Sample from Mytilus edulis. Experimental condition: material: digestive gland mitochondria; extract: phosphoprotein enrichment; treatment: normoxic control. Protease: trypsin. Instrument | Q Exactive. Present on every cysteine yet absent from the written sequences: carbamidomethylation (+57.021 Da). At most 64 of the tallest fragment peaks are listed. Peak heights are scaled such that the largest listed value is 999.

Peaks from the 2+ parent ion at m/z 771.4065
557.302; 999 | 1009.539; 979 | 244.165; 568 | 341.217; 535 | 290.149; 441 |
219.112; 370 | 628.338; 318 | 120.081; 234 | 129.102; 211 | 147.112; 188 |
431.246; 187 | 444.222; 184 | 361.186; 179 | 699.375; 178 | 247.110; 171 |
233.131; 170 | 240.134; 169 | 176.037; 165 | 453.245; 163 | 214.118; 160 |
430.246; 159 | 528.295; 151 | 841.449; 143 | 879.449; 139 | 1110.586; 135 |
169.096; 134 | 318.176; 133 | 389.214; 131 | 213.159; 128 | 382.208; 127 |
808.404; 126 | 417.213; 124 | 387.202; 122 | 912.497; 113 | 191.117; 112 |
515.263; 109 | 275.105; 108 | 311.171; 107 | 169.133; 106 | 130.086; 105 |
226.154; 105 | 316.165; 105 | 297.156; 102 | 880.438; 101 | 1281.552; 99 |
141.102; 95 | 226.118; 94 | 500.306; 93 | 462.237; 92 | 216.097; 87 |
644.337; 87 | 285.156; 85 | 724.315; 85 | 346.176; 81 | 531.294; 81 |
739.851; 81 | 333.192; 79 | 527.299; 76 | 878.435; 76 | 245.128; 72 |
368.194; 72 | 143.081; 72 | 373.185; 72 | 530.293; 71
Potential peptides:
1. FAAAATPAAAAAPAAGGGK, probability 99%
PTMs: none
Molecular formula: C68H108N20O21
Monoisotopic mass: 1540.7998 Da
Precursor mass error: -0.9 ppm
Bonds covered: 12 of 18
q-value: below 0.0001
Order taken from the database: F1-A2, P7-A8, P13-A14
Peak annotations:
557.302; 999 <y7> | 1009.539; 979 <y13> | 244.165; 568 <unknown> | 341.217; 535 <unknown> | 290.149; 441 <b3> |
219.112; 370 <b2> | 628.338; 318 <y8> | 120.081; 234 <F immonium> | 129.102; 211 <y1-18> | 147.112; 188 <y1> |
431.246; 187 <unknown> | 444.222; 184 <unknown> | 361.186; 179 <b4> | 699.375; 178 <y9> | 247.110; 171 <unknown> |
233.131; 170 <unknown> | 240.134; 169 <internal-PAA> | 176.037; 165 <unknown> | 453.245; 163 <internal-PAAAAA> | 214.118; 160 <internal-AAA> |
430.246; 159 <unknown> | 528.295; 151 <unknown> | 841.449; 143 <y11> | 879.449; 139 <unknown> | 1110.586; 135 <y14> |
169.096; 134 <internal-PA> | 318.176; 133 <y4> | 389.214; 131 <y5> | 213.159; 128 <unknown> | 382.208; 127 <internal-PAAAA> |
808.404; 126 <unknown> | 417.213; 124 <unknown> | 387.202; 122 <unknown> | 912.497; 113 <unknown> | 191.117; 112 <a2> |
515.263; 109 <b6-18> | 275.105; 108 <unknown> | 311.171; 107 <internal-PAAA> | 169.133; 106 <unknown> | 130.086; 105 <y1-17> |
226.154; 105 <unknown> | 316.165; 105 <unknown> | 297.156; 102 <internal-PAAG> | 880.438; 101 <unknown> | 1281.552; 99 <unknown> |
141.102; 95 <internal-PA-28> | 226.118; 94 <unknown> | 500.306; 93 <unknown> | 462.237; 92 <unknown> | 216.097; 87 <unknown> |
644.337; 87 <unknown> | 285.156; 85 <internal-AAAA> | 724.315; 85 <unknown> | 346.176; 81 <unknown> | 531.294; 81 <unknown> |
739.851; 81 <unknown> | 333.192; 79 <a4> | 527.299; 76 <unknown> | 878.435; 76 <unknown> | 245.128; 72 <unknown> |
368.194; 72 <unknown> | 143.081; 72 <internal-AA> | 373.185; 72 <unknown> | 530.293; 71 <unknown>